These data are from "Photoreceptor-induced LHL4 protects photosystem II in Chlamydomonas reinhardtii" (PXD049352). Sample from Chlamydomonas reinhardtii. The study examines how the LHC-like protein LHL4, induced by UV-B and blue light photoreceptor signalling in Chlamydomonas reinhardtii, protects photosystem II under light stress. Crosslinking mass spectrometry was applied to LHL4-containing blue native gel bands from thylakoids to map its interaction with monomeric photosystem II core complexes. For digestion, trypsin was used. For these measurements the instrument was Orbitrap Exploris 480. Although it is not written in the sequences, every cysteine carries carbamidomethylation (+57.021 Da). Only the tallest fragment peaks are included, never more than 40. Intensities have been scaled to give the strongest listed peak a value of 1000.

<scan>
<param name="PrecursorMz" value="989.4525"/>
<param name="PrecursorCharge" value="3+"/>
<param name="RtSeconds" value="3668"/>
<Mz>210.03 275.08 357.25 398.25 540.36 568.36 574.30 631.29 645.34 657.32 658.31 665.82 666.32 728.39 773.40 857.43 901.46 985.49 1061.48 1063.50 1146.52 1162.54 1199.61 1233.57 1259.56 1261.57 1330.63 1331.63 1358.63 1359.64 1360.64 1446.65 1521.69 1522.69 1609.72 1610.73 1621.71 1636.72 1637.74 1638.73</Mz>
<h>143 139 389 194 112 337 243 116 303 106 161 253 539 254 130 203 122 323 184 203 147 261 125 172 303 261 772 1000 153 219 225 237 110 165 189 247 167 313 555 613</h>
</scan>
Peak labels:
int(CGG): 275.08
y3: 357.25
b3: 398.25
a5: 540.36
b5: 568.36
y5: 574.30
y6: 645.34
y12++: 665.82
b6: 728.39
y7: 773.40
b7: 857.43
y8: 901.46
b8: 985.49
y9: 1061.48
y10: 1162.54
y11: 1233.57
b11: 1259.56
y12: 1330.63
y12 13C: 1331.63
b12: 1358.63
b12 13C: 1359.64
b12 13C2: 1360.64
b13: 1521.69
b13 13C: 1522.69
b14: 1636.72
b14 13C: 1637.74
b14 13C2: 1638.73
Peptide: RQLGLCEQCGGVYDPATCQQAGCPLK
Estimated confidence: confident
Alternatives: -
Molecular formula: C121H196N38O41S4
Mass error: +1.8 ppm
Share of listed intensity explained: 75%
Cleavages seen: 17 of 25
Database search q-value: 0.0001
Source protein: Uncharacterized protein (CHLRE_17g740390v5, A0A2K3CRQ0)
Protein's organism: Chlamydomonas reinhardtii
Order taken from the database: R1-L3, G4-L5, C9-G11, G22-C23, P24-K26